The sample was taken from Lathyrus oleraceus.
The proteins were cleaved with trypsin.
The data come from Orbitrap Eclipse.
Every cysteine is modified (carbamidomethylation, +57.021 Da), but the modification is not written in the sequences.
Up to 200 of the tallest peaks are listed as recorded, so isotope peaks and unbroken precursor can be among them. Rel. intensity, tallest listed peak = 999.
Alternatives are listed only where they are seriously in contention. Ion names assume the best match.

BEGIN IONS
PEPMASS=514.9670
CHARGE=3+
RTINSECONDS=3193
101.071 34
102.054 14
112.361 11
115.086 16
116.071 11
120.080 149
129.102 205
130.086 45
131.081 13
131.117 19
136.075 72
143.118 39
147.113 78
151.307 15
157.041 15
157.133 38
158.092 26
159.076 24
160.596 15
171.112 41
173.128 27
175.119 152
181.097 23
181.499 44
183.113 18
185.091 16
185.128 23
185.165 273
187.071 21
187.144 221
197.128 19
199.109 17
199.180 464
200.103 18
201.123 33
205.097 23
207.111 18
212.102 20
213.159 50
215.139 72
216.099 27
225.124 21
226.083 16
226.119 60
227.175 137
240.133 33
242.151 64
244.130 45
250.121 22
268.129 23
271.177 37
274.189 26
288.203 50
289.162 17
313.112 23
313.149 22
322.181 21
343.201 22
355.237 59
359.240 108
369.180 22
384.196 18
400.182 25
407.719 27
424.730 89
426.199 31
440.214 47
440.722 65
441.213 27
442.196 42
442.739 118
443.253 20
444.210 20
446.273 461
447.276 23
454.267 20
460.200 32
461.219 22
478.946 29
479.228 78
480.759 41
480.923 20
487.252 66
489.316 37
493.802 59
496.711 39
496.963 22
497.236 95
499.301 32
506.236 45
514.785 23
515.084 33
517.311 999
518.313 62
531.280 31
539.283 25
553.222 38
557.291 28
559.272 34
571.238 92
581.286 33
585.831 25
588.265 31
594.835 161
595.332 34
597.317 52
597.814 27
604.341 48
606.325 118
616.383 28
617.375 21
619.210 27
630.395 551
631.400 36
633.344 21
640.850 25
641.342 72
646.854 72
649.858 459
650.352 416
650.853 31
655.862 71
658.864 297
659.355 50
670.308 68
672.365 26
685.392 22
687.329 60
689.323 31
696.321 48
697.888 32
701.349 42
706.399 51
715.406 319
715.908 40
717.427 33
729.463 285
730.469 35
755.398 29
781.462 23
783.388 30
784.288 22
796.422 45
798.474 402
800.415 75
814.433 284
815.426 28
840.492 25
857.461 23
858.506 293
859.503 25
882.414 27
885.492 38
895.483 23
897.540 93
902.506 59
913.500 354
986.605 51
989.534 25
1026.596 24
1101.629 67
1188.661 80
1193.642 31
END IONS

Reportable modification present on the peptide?
No, nothing to report.

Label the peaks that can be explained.
mz,ion
101.07,imm(Q)
102.05,imm(E)
131.08,int. AS-CO
157.13,int. IA-CO
158.09,y1-NH3
159.08,int. AS
175.12,y1
185.13,int. IA
185.17,int. VI-CO
199.18,a2
213.16,int. VI
216.10,int. QS
227.18,b2
242.15,int. LQ
244.13,int. DK
271.18,y2-NH3
288.20,y2
343.20,b6 2+
355.24,b3
359.24,y3
407.72,b7 2+
444.21,int. LQSD
446.27,y4
447.28,y4 iso1
493.80,y9 2+
499.30,y5-H2O
517.31,y5
518.31,y5 iso1
539.28,b5-H2O
557.29,b5
585.83,y11-H2O 2+
594.84,y11 2+
595.33,y11 2+ iso1
630.40,y6
631.40,y6 iso1
649.86,y12-H2O 2+
650.35,y12-NH3 2+
650.85,y12-NH3 2+ iso1
658.86,y12 2+
685.39,b6
706.40,y13-H2O 2+
715.41,y13 2+
715.91,y13 2+ iso1
729.46,y7
730.47,y7 iso1
796.42,b7-H2O
814.43,b7
840.49,y8-H2O
858.51,y8
859.50,y8 iso1
895.48,b8-H2O
913.50,b8
986.61,y9
1101.63,y10
1188.66,y11

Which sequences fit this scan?
ILQSDKEVIASAIR
ID confidence: 0.99
Next best: n/a

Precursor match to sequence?
Computed m/z 514.9665, giving +0.9 ppm error.

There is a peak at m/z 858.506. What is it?
The ion y8 gives the peak at m/z 858.506; it corresponds to the last 8 residues (EVIASAIR), charge 1+.